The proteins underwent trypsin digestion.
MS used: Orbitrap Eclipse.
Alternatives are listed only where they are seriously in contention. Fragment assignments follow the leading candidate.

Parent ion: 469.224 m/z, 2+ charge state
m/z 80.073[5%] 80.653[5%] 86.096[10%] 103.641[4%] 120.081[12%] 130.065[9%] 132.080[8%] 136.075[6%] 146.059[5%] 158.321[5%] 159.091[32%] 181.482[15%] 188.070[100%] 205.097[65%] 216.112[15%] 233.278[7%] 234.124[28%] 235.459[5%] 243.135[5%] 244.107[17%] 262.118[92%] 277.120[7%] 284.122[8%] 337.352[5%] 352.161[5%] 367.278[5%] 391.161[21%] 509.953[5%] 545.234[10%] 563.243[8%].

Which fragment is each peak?
y1 +W = 205.097, b2 +NF = 262.118, b3 +E = 391.161, b5 +AT = 563.243, b2-H2O = 244.107, b5-H2O = 545.234, a2 = 234.124, internal FE = 277.120, imm L/I = 86.096, imm F = 120.081, imm W = 159.091

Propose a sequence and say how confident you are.
NFEATLGW
Estimated confidence: confident

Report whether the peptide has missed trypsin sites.
No, none.

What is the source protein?
Leucine--tRNA ligase, cytoplasmic (LARS1, Q9P2J5), residues 560 to 567.